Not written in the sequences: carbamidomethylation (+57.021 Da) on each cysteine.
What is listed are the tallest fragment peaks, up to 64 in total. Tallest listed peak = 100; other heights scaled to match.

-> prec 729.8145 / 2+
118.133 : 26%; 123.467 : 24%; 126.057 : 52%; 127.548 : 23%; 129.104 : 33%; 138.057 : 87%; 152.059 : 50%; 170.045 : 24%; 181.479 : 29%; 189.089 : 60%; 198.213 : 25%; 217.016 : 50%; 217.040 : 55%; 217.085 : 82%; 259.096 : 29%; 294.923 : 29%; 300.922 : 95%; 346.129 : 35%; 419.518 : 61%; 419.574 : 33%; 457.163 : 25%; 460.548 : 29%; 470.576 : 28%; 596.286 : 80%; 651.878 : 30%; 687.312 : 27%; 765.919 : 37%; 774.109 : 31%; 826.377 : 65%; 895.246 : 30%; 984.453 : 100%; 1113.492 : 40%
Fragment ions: 596.286 = y5, 826.377 = y7 +TE, 984.453 = y9 +GT, 1113.492 = y10 +E, 217.085 = b2 +SE, 346.129 = b3 +E, 457.163 = b4-H2O, 189.089 = a2
Best candidate: SEEEGTTEGNYSR
ID confidence: high
Modifications: none; Formula: C57H87N17O28; Neutral mass: 1457.614 Da; Termini: one end was not made by the enzyme; Residues the ladder does not order: S1-E2, G5-T6, T7-E8, G9-R13

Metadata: Sample details: material: bacterial cells; medium: meat simulation medium; time: exponential growth phase. The protease here was trypsin. Instrument = Q Exactive HF-X; fragmentation = HCD.